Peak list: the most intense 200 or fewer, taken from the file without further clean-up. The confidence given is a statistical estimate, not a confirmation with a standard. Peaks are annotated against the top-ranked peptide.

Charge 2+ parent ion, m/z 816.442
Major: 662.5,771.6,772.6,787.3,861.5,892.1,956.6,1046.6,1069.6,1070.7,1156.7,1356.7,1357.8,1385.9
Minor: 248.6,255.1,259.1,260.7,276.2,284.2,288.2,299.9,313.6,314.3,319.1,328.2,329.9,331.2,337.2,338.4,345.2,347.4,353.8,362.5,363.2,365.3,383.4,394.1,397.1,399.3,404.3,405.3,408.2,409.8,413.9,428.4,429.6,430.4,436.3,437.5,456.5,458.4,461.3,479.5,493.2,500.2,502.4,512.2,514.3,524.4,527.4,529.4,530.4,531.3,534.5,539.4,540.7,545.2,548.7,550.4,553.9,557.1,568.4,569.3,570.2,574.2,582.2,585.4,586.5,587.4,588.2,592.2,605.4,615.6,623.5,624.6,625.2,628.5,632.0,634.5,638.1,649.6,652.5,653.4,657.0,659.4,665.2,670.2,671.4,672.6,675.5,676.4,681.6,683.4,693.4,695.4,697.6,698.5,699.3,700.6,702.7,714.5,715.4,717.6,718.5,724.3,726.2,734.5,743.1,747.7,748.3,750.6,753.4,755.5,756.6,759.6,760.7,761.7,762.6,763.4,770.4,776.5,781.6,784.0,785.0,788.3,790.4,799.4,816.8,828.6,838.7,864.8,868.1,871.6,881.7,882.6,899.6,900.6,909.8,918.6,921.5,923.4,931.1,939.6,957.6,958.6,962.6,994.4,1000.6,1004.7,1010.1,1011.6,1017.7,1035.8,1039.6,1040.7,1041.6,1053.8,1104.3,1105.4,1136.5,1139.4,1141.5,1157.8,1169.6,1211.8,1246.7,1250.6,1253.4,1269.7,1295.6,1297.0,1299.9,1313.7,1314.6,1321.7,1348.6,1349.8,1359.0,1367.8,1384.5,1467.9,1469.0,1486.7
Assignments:
* 529.4 = y5
* 586.5 = y6 +G
* 714.5 = y7 +Q
* 771.6 = y8 +G
* 899.6 = y9 +Q
* 956.6 = y10 +G
* 1069.6 = y11 +L
* 1156.7 = y12 +S
* 1269.7 = y13 +I
* 1356.7 = y14 +S
* 276.2 = b2 +FQ
* 363.2 = b3 +S
* 861.5 = b8
* 918.6 = b9 +G
* 1046.6 = b10 +Q
* 1313.7 = b13 +GPI
* 568.4 = y6-H2O
* 939.6 = y10-NH3
* 259.1 = b2-NH3
* 345.2 = b3-H2O
* 458.4 = b4-H2O
* 659.4 = b6-NH3
* 1367.8 = b14-NH3
* 1467.9 = b15-H2O or y15-NH3
* 587.4 = y6 M+1
* 715.4 = y7 M+1
* 772.6 = y8 M+1
* 957.6 = y10 M+1
* 1157.8 = y12 M+1
* 1314.6 = b13 M+1
Rank 1: FQSISLGQGQGPIATK (firm, 99%)
Formula: C72H118N20O23; Calculated monoisotopic mass: 1630.8679 Da; Explained intensity: 33%; Source protein: Dynein axonemal heavy chain 12 (DNAH12, A0A8V1ACC8); Measured neutral mass: 1630.869 Da

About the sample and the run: The sample comes from Gallus gallus. Sample details: material: spermatozoa. Digest: trypsin. The data come from LTQ Orbitrap Velos. Fragment m/z values are accurate only to about 0.5.